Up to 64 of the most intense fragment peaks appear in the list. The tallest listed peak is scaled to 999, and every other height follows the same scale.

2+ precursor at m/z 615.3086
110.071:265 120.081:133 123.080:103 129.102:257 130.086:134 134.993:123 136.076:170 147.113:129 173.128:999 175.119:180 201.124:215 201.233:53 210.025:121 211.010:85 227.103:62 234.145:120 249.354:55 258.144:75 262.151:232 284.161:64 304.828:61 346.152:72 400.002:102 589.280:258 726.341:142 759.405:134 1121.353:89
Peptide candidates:
1. SIGFVHPEESK, high, 90%
Modified residues: none | Theoretical neutral mass: 1228.6088 Da | Bonds covered: 6 of 10 | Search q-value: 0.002 | Stretches of unproven order: S1-I2, F4-V5, P7-E9
Marked peaks:
y1: 147.11
y2: 234.15
y5: 589.28
y6: 726.34
b2: 201.12
b3: 258.14
y1-H2O: 129.10
y1-NH3: 130.09
a2: 173.13
int(PE): 227.10
immonium H: 110.07
immonium F: 120.08

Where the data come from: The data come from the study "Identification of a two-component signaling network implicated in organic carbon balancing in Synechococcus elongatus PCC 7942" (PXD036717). The biological source of the sample is Synechococcus elongatus PCC 7942 = FACHB-805. Recorded for this sample: strain: PCC 7942; material: cells; genotype: sucrose export strain (CscB-SPS); extract: streptavidin-enriched biotinylated proteins; comparison: RpaA-APEX2 bait versus parent strain without fusion. Proteolytic enzyme: trypsin. The instrument used was Q Exactive. Charge deconvolution was applied to those fragments whose charge was readable.